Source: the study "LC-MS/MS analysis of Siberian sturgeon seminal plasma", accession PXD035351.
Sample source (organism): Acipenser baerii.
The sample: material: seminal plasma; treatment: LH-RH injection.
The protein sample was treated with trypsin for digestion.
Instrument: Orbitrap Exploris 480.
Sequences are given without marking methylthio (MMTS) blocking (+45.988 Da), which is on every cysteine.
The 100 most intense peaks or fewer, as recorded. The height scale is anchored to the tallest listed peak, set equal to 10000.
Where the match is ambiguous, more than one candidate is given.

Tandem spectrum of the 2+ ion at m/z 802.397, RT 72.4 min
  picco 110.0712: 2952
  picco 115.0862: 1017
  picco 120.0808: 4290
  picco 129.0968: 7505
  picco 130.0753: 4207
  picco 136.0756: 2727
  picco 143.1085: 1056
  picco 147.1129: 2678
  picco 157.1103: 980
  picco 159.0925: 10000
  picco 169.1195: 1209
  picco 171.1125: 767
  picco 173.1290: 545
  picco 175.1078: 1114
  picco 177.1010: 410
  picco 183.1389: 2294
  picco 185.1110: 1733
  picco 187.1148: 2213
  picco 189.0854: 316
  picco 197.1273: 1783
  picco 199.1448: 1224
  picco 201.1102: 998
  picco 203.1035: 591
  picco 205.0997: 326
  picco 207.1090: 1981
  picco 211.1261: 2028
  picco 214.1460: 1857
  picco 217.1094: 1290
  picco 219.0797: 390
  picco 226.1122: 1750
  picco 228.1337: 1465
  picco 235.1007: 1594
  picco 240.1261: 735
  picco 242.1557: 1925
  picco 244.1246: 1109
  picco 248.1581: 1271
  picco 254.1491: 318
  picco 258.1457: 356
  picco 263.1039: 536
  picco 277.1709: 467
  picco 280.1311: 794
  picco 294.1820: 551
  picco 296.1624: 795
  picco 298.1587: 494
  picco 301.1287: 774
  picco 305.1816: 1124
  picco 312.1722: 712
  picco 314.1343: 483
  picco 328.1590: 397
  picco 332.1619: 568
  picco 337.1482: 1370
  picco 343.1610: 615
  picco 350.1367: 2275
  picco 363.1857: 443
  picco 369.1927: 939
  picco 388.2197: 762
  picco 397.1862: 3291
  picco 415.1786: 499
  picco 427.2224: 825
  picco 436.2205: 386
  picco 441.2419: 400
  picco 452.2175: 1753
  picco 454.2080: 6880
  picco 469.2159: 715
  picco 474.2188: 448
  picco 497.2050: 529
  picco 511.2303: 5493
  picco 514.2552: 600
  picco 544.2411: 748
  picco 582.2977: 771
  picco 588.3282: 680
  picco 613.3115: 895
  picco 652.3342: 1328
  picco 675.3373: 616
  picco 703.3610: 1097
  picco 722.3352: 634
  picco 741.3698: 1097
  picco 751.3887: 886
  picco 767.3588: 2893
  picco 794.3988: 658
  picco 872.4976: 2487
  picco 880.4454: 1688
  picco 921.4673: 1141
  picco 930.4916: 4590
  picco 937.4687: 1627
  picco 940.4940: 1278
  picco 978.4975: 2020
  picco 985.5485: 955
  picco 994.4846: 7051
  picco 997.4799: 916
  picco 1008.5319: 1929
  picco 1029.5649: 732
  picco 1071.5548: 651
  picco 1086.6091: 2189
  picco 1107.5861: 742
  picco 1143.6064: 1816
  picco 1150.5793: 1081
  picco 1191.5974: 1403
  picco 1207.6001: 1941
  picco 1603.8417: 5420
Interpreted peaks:
imm F	120.0808
y1	147.1129
a2	207.1090
y2	248.1581
b3	350.1367
y3	363.1857
y4-NH3	474.2188
b4	497.2050
y6	751.3887
y7	880.4454
y8	1008.5319
y9	1107.5861
Best match: SFDFVKEFIQDTK
Reliability: 0.90
Alternatives: none found
Elemental formula: C75H110N16O23; Cleavages seen: 8 of 12; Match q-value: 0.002; Measured neutral mass: 1602.779 Da; Stretches of unproven order: S1-D3, F8-Q10